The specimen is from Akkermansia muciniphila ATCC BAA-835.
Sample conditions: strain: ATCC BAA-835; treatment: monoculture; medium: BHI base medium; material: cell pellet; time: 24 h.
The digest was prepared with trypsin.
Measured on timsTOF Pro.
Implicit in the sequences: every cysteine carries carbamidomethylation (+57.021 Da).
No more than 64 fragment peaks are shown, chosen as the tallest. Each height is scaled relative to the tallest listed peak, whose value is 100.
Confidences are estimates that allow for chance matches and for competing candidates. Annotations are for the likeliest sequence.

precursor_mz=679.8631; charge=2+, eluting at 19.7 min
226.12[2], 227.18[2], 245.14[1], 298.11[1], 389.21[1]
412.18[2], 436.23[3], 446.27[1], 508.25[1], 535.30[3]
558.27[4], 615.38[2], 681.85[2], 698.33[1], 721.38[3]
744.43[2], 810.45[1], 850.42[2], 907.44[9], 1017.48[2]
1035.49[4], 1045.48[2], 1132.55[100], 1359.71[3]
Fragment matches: 227.18 = b2; 412.18 = PQGE internal; 436.23 = y3; 535.30 = y4; 558.27 = y9-NH3²⁺; 721.38 = y5; 850.42 = y6; 907.44 = y7; 1017.48 = y8-H2O; 1035.49 = y8; 1132.55 = y9
Top hit: LIPQGEWVNFR
Probability: 99%
Next best: nothing close
Modified residues: none; Elemental formula: C64H95N17O16; Theoretical neutral mass: 1357.7143 Da; Precursor mass error: -1.9 ppm; Species: Akkermansia muciniphila; Order not shown by the fragments: N9-R11